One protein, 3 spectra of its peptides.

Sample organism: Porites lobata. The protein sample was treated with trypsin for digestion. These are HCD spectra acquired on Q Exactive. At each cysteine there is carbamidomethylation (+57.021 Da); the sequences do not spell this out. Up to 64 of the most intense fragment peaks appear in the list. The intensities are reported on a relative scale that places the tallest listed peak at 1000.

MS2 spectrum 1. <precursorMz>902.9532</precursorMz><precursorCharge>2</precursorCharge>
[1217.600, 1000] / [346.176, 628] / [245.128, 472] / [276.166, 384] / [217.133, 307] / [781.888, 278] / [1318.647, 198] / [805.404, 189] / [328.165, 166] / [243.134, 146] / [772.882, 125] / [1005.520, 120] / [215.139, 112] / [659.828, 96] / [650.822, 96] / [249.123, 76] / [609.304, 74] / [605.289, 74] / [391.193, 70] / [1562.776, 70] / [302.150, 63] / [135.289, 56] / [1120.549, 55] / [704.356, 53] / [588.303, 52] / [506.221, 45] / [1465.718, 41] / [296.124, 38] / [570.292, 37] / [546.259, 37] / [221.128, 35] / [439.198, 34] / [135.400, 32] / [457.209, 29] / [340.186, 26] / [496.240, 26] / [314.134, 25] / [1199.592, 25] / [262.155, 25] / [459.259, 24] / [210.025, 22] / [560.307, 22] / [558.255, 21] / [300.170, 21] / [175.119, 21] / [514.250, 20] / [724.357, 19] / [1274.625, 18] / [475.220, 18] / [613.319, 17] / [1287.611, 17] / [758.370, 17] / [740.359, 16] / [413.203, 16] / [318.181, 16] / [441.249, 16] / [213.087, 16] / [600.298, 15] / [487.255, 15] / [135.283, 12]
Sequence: LEPFTPDTVTVVDDTR
Conf.: 99%
Close rivals: none in contention
Fragment assignments: 175.119: y1, 276.166: y2, 391.193: y3, 506.221: y4, 605.289: y5, 704.356: y6, 805.404: y7, 1005.520: y9, 1120.549: y10, 1217.600: y11, 609.304: y11++, 1318.647: y12, 659.828: y12++, 1465.718: y13, 1562.776: y14, 781.888: y14++, 243.134: b2, 340.186: b3, 487.255: b4, 588.303: b5, 1199.592: y11-H2O, 600.298: y11-H2O++, 650.822: y12-H2O++, 724.357: y13-H2O++, 772.882: y14-H2O++, 570.292: b5-H2O, 215.139: a2, 459.259: a4, 560.307: a5, 213.087: int. PD, 217.133: int. PF-CO, 221.128: int. FT-CO, 245.128: int. PF, 249.123: int. FT, 296.124: int. TPD-H2O, 314.134: int. TPD, 328.165: int. PFT-H2O, 346.176: int. PFT, 413.203: int. PDTV, 475.220: int. EPFT, 514.250: int. PDTVT, 558.255: int. PFTPD, 613.319: int. PDTVTV

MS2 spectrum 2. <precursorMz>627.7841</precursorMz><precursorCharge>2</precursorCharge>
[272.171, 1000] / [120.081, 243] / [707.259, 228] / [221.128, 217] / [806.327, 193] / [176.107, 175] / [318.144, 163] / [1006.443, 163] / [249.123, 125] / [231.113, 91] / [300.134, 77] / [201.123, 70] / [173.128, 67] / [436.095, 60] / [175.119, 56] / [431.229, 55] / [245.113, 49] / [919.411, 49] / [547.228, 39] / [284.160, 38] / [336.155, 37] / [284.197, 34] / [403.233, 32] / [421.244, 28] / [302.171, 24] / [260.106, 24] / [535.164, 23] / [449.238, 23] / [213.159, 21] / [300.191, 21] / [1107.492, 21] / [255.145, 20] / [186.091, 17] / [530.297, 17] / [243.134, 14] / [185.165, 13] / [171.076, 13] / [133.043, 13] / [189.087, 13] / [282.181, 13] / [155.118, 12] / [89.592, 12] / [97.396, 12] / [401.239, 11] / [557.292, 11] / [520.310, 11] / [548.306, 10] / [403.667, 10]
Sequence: FTSLVCCDPR
Conf.: 99%
Close rivals: none in contention
Fragment assignments: 175.119: y1, 272.171: y2, 547.228: y4, 707.259: y5, 806.327: y6, 403.667: y6++, 919.411: y7, 1006.443: y8, 1107.492: y9, 249.123: b2, 336.155: b3, 449.238: b4, 548.306: b5, 255.145: y2-NH3, 231.113: b2-H2O, 318.144: b3-H2O, 431.229: b4-H2O, 530.297: b5-H2O, 221.128: a2, 421.244: a4, 520.310: a5, 171.076: int. TS-H2O, 173.128: int. SL-CO, 185.165: int. LV-CO, 189.087: int. TS, 201.123: int. SL, 213.159: int. LV, 260.106: int. VC, 282.181: int. SLV-H2O, 284.160: int. TSL-H2O, 300.191: int. SLV, 302.171: int. TSL, 401.239: int. TSLV, 436.095: int. CCD, 535.164: int. VCCD, 120.081: F immonium, 133.043: C(cam) immonium

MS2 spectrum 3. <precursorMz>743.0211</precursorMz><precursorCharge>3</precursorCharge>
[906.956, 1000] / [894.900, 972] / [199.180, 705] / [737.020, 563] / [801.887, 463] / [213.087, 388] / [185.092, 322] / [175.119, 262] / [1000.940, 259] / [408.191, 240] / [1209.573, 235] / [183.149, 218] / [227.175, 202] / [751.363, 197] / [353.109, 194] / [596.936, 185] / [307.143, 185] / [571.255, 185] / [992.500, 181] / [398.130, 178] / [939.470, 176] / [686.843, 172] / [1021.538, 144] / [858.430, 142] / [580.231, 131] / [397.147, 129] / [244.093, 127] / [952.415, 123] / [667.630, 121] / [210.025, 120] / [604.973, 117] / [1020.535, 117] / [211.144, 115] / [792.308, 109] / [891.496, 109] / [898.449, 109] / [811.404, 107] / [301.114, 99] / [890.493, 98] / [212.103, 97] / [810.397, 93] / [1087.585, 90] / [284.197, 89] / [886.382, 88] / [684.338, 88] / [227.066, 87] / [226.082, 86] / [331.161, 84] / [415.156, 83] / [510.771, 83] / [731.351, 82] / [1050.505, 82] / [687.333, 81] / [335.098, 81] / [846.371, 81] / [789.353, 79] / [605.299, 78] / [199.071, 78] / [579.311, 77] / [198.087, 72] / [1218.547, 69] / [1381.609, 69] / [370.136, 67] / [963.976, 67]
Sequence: IIPDPNACHPNQWLYTCK
Conf.: 99%
Close rivals: none in contention
Fragment assignments: 307.143: y2, 408.191: y3, 571.255: y4, 684.338: y5, 1209.573: y9, 789.353: y12++, 846.371: y13++, 894.900: y14++, 952.415: y15++, 1000.940: y16++, 667.630: y16+++, 227.175: b2, 886.382: y14-NH3++, 199.180: a2, 737.020: parent-H2O+++, 580.231: int. PNACH

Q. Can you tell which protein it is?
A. BRICHOS domain-containing protein (PLOB_00011613, A0ABN8QWW6).

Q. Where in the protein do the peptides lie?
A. LEPFTPDTVTVVDDTR (164-179), IIPDPNACHPNQWLYTCK (202-219), FTSLVCCDPR (250-259).

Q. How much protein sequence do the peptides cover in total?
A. Covered residues: 44/261 (17%).